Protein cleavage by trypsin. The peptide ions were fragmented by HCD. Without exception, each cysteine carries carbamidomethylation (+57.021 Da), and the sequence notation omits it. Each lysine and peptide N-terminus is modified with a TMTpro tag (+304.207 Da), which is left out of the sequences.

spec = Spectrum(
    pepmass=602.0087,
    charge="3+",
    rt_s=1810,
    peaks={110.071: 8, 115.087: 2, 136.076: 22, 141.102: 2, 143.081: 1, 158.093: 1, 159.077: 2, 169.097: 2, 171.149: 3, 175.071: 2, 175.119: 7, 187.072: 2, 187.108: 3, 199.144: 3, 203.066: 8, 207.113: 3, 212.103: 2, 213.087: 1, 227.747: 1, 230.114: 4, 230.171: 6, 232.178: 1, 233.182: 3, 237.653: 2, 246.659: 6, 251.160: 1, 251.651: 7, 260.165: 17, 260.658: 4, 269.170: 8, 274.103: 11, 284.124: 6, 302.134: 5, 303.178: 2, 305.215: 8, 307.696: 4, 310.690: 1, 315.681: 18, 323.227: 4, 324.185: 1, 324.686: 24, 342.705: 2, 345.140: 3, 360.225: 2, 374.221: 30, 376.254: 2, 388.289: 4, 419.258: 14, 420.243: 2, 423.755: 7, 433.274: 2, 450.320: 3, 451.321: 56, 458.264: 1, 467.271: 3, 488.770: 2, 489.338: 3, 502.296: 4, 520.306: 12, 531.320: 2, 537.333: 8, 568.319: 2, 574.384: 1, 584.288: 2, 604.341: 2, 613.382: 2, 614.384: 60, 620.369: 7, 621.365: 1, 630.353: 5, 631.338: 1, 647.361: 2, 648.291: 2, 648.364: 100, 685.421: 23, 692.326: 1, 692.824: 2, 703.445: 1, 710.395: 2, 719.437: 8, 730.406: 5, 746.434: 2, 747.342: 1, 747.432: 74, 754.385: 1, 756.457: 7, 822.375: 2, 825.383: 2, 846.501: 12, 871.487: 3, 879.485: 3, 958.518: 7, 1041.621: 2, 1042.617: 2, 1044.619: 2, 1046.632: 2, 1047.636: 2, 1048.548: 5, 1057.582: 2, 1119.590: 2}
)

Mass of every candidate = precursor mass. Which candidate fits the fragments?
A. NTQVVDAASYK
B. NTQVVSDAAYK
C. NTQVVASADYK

Final answer: B, NTQVVSDAAYK.

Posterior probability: 99%
Fragment ions: 648.364 = b3 | 747.432 = b4 | 614.384 = y2 | 451.321 = y1 | 685.421 = y3 | 136.076 = imm Y | 419.258 = b1 | 520.306 = b2 | 846.501 = b5 | 274.103 = int SDA | 203.066 = int SD | 305.215 = cleaved tag | 719.437 = a4 | 958.518 = y6 | 756.457 = y4 | 620.369 = a3 | 284.124 = int VSD-18 | 730.406 = b4-17 | 630.353 = b3-18 | 302.134 = int VSD | 307.696 = y2^2 | 502.296 = b2-18 | 230.114 = int TQ | 345.140 = int SDAA | 199.144 = int VV | 871.487 = y5 | 187.108 = int VS | 171.149 = int VV-28 | 169.097 = int VS-18 | 159.077 = int DA-28 | 187.072 = int DA | 115.087 = int AA-28 | 175.071 = int SD-28 | 1119.590 = b8 | 212.103 = int TQ-18 | 1057.582 = y7 | 631.338 = b3-17 | 143.081 = int AA